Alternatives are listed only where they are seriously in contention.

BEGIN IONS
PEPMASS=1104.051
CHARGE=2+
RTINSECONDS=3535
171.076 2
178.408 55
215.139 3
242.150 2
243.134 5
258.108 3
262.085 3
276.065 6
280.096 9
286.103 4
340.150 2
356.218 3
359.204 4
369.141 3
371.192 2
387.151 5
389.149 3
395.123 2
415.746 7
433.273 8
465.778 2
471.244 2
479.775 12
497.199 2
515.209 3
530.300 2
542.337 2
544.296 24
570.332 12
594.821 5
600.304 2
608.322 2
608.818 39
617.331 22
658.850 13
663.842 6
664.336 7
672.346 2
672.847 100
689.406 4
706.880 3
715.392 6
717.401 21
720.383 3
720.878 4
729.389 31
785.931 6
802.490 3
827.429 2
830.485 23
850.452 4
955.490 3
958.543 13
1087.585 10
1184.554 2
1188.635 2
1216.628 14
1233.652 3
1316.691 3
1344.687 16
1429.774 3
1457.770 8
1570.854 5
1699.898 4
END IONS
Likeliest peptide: (tmtpro)-QHFIQEEQILEIDC(cam)T
Confidence: secure
Could also be: none in contention
Molecular formula: C90[13C]7H152N22[15N]2O32S
Calculated mass: 2206.0901 Da
Explained intensity: 70%
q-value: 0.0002
Protein match: Glycine--tRNA ligase (GARS1, P41250)
Position in protein: 167-181
Residues the ladder does not order: C14-T15
Ions assigned:
280.096  y2+
395.123  y3+
433.273  b1+
570.332  b2+
717.401  b3+
830.485  b4+
958.543  b5+
1087.585  b6+
1216.628  b7+
608.818  b7++
1344.687  b8+
672.847  b8++
1457.770  b9+
729.389  b9++
1570.854  b10+
785.931  b10++
1699.898  b11+
850.452  b11++
262.085  y2-H2O+
600.304  b7-NH3++
663.842  b8-H2O++
664.336  b8-NH3++
720.383  b9-H2O++
720.878  b9-NH3++
542.337  a2+
689.406  a3+
802.490  a4+
1188.635  a7+
1316.691  a8+
1429.774  a9+
215.139  int(LE-CO)
242.150  int(IQ)
243.134  int(LE)
258.108  int(QE)
276.065  int(DC(cam))
356.218  int(ILE)
369.141  int(QEE-H2O)
371.192  int(IQE)
387.151  int(QEE)
389.149  int(IDC(cam))
471.244  int(LEID)
515.209  int(QEEQ)

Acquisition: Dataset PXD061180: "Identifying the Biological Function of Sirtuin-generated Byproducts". The analysed material came from Homo sapiens. Proteins were digested with trypsin. Fragmentation: HCD; instrument: Orbitrap Fusion Lumos.